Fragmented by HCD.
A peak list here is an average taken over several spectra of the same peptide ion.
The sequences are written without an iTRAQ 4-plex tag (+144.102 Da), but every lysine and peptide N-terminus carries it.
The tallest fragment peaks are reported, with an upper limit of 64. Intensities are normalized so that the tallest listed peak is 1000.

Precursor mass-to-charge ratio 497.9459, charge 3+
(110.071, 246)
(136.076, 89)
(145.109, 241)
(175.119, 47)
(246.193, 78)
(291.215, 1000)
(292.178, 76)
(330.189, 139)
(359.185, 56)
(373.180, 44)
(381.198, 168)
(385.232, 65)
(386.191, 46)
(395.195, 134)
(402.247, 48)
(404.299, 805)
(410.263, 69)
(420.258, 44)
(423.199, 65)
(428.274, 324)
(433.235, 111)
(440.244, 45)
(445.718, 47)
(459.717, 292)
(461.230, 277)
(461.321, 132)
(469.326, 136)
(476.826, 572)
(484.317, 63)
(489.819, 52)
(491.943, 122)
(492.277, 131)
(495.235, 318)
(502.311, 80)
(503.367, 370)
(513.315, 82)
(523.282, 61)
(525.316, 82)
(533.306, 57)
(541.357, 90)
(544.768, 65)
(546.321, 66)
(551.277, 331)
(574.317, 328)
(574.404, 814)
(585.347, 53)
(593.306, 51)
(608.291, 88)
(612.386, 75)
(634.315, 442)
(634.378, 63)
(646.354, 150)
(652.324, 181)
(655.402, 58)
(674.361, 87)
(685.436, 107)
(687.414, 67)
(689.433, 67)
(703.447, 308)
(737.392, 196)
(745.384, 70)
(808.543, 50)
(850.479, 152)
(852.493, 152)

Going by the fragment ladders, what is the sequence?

The precursor ion at m/z 497.9459 carries charge 3+, so its neutral mass is 1490.816 Da.

y ladder, read from the C-terminal end, beginning with water plus a proton (19.018):
y1 291.215: +272.197 = K(+144.10)
y2 404.299: +113.084 = L/I
y3 503.367: +99.068 = V
y4 574.404: +71.037 = A
y5 703.447: +129.043 = E
Beyond the last y ion, up to the whole peptide (MH+): 788.38 = an unresolved gap

For the b series, read from the N-terminus and start from a proton (1.007):
b1 292.178: +291.171 = F with the terminal +144.10
b3 551.277: +259.099 = a gap that fits C + R, or M + Q (order open)
b4 652.324: +101.047 = T

b 652.324 plus y 703.447 differs from the neutral mass plus two protons by 137.06 = H

From these steps alone: F<gap 259.099>THEAVLK. Leu and Ile weigh the same, so both are written L.

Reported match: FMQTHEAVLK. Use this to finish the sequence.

- MQ: calculated 259.099, observed 259.099
The peptide's calculated mass is 1490.816 Da.

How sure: 99%
Fragment ions:
y1 291.215
y2 404.299
y3 503.367
y4 574.404
y5 703.447
b1 292.178
b3 551.277
b4 652.324
b5²⁺ 395.195
b6²⁺ 459.717
b7²⁺ 495.235
b8²⁺ 544.768
y5-H2O 685.436
b4-H2O 634.315
b5-H2O²⁺ 386.191
a3 523.282
parent-H2O³⁺ 491.943
immonium H 110.071
intact tag 145.109
parent-H2O³⁺+i 492.277